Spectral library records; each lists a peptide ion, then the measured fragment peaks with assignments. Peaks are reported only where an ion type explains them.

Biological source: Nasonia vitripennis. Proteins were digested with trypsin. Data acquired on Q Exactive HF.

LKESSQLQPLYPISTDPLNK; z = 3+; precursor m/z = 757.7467
183.149/0.41 (PL-CO internal)
201.123/0.06 (IS internal)
211.144/0.30 (PL internal)
216.099/0.04 (SQ internal)
242.150/0.05 (QL internal)
242.186/0.06 (b(2))
244.129/0.05 (y(2)-NH3)
261.155/0.09 (y(2))
353.219/0.10 (b(3)-H2O)
371.230/0.07 (b(3))
374.204/0.09 (PLY internal)
454.266/0.05 (y(4)-NH3)
457.241/0.04 (SQLQ internal)
457.749/0.06 (b(8)²⁺)
471.293/0.56 (y(4))
492.771/0.25 (y(9)²⁺)
506.279/0.06 (b(9)²⁺)
514.251/0.14 (PISTD internal)
574.304/0.11 (y(10)²⁺)
586.319/0.05 (y(5))
673.348/0.13 (b(6))
687.368/0.08 (y(6))
774.399/0.45 (y(7))
887.478/0.19 (y(8))
896.488/0.05 (b(8)-H2O)
897.472/0.05 (b(8)-NH3)
914.493/0.39 (b(8))
966.526/0.04 (y(9)-H2O)
984.536/1.00 (y(9))
1011.550/0.05 (b(9))
1124.632/0.21 (b(10))
1147.600/0.22 (y(10))
1287.695/0.18 (b(11))
1357.735/0.11 (y(12))
Reliability: 99%

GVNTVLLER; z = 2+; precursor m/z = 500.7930
72.081/0.48 (immonium V)
74.061/0.17 (immonium T)
84.045/0.08 (immonium E-H2O)
86.097/0.81 (immonium L/I)
87.056/0.17 (immonium N)
102.055/0.06 (immonium E)
129.102/1.00 (a(2))
157.097/0.26 (b(2))
173.128/0.05 (TV-CO internal)
175.119/0.25 (y(1))
188.103/0.08 (NT-CO internal)
198.087/0.09 (NT-H2O internal)
201.123/0.17 (TV internal)
216.099/0.10 (NT internal)
271.139/0.07 (b(3))
304.161/0.07 (y(2))
354.175/0.08 (b(4)-H2O)
372.187/0.06 (b(4))
413.741/0.07 (y(7)-H2O²⁺)
417.244/0.16 (y(3))
530.328/0.56 (y(4))
629.399/0.30 (y(5))
730.446/0.16 (y(6))
827.465/0.11 (y(7)-NH3)
844.483/0.23 (y(7))
Reliability: 99%